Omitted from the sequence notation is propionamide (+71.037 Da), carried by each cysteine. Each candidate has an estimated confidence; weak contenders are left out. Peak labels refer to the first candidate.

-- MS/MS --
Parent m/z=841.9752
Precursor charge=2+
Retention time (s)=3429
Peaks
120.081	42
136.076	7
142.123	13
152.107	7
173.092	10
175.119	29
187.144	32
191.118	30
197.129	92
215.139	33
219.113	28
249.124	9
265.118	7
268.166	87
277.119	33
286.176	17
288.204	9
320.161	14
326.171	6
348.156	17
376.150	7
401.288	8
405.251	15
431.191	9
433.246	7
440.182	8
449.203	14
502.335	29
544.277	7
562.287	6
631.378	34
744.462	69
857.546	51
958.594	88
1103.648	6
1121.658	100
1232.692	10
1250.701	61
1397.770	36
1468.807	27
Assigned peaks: 175.119: y1 +R, 288.204: y2 +I, 401.288: y3 +L, 502.335: y4 +T, 631.378: y5 +E, 744.462: y6 +I, 857.546: y7 +I, 958.594: y8 +T, 1121.658: y9 +Y, 1250.701: y10 +E, 1397.770: y11 +F, 1468.807: y12 +A, 215.139: b2 +LT, 286.176: b3 +A, 433.246: b4 +F, 562.287: b5 +E, 1103.648: y9-H2O, 1232.692: y10-H2O, 197.129: b2-H2O, 268.166: b3-H2O, 544.277: b5-H2O, 187.144: a2, 405.251: a4, 173.092: internal TA, 191.118: internal AF-CO, 219.113: internal AF, 249.124: internal FE-CO, 265.118: internal YT, 277.119: internal FE, 320.161: internal TAF, 348.156: internal AFE, 440.182: internal FEY, 449.203: internal TAFE, 120.081: imm(F), 136.076: imm(Y)
Candidates:
1) LTAFEYTIIETLIR, 0.99
PTMs: none; Formula: C79H127N17O23; Precursor error: +4.0 ppm; Observed mass: 1681.936 Da

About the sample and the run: Peptides were generated by digestion with trypsin. The experiment used Q Exactive as its mass spectrometer.